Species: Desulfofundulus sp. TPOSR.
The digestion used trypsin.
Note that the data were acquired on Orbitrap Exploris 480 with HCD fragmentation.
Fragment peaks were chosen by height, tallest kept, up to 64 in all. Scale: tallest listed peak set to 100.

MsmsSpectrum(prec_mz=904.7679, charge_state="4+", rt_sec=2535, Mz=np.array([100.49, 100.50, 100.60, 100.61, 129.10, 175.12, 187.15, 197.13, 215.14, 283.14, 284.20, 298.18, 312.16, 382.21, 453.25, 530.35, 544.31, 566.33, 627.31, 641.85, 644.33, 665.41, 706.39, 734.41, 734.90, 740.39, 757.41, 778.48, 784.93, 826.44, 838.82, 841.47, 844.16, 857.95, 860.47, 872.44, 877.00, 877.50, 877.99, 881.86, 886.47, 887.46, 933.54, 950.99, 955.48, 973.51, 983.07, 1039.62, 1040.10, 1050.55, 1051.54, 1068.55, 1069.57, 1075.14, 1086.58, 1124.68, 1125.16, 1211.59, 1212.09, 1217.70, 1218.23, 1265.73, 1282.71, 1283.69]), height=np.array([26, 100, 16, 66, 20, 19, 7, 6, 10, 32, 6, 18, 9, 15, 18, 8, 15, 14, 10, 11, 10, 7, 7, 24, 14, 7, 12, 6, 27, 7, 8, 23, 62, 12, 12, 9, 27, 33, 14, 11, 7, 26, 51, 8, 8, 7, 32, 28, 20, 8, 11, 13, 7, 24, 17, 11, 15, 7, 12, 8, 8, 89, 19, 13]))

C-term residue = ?
K (lysine).

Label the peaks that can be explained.
544.31: y5 | 1282.71: y12 | 641.85: y12^2+ | 734.41: y14^2+ | 784.93: y15^2+ | 841.47: y16^2+ | 877.00: y17^2+ | 933.54: y18^2+ | 983.07: y19^2+ | 1039.62: y20^2+ | 1075.14: y21^2+ | 1124.68: y22^2+ | 1265.73: y25^2+ | 844.16: y25^3+ | 881.86: y26^3+ | 215.14: b2 | 644.33: b6 | 757.41: b7 | 872.44: b8 | 1086.58: b10 | 129.10: y1-H2O | 197.13: b2-H2O | 298.18: b3-H2O | 627.31: b6-NH3 | 740.39: b7-NH3 | 955.48: b9-H2O | 1068.55: b10-H2O | 187.15: a2 | 283.14: PGQ internal | 284.20: VAL internal | 382.21: PGQV internal | 453.25: PGQVA internal | 877.50: y17^2+ 13C

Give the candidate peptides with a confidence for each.
1. ITTVDNIDTIPGQVALVIALTGKPGHYGVKPTAQK | 0.90

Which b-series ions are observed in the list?
b2, b6, b7, b8 and b10.

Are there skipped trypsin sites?
No, none.